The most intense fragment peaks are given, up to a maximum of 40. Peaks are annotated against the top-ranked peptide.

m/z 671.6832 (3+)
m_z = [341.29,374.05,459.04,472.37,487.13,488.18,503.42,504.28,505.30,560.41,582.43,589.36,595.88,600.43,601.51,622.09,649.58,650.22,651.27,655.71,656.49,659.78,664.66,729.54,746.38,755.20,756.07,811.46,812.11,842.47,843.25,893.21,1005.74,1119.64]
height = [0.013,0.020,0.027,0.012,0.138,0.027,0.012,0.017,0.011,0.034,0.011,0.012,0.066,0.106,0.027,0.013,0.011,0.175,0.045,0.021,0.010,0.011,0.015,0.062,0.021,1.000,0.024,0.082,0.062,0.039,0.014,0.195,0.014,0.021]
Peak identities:
487.13 → b4-H2O
488.18 → b4-H2O iso1
560.41 → y9 2+
595.88 → y14 3+
600.43 → y5
601.51 → y5 iso1
650.22 → b5-H2O
651.27 → b5-H2O iso1
729.54 → y6
755.20 → y12 2+
811.46 → y13 2+
842.47 → y7
893.21 → y14 2+
1119.64 → y9
Best candidate: EVYLYPENYLEPSLRK (0.99)
Mods: none; Formula: C94H141N21O28; Precursor error: +1.1 ppm; Matched intensity: 85%; Bonds covered: 7 of 15; Stretches of unproven order: E1-V2, Y5-E7, N8-Y9, P12-K16

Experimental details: Species listed for the study: Bathymodiolus thermophilus and Bathymodiolus azoricus. Experimental condition: material: gill tissue. Cleaved with trypsin. Fragment m/z values are accurate only to about 0.5.